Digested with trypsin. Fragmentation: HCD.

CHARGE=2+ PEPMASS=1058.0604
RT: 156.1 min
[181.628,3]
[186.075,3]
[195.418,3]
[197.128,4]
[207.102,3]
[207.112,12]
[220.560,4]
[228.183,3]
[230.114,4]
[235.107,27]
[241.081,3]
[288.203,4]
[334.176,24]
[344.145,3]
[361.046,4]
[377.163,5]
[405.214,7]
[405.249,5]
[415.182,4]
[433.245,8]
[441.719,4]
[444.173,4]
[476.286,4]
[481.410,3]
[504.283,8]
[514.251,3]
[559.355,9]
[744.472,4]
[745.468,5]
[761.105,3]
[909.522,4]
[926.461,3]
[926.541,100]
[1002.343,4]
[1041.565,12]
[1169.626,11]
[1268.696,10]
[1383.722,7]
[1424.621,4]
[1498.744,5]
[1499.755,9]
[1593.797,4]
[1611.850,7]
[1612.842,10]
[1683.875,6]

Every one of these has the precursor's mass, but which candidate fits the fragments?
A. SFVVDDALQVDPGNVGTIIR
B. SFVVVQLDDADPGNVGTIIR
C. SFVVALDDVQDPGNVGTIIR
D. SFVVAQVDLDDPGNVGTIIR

Answer: C, SFVVALDDVQDPGNVGTIIR. Matching b and y ions: 8 for A, 7 for B, 12 for C and 9 for D.

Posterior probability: 99%
Annotation:
- y2, 288.203
- y5, 559.355
- y9, 926.541
- y10, 1041.565
- y11, 1169.626
- y12, 1268.696
- y13, 1383.722
- y14, 1498.744
- b2, 235.107
- b3, 334.176
- b4, 433.245
- b5, 504.283
- y9-NH3, 909.522
- a2, 207.112
- a4, 405.249
- a5, 476.286
- int(LDD), 344.145
- int(ALDD), 415.182
- y14 M+1, 1499.755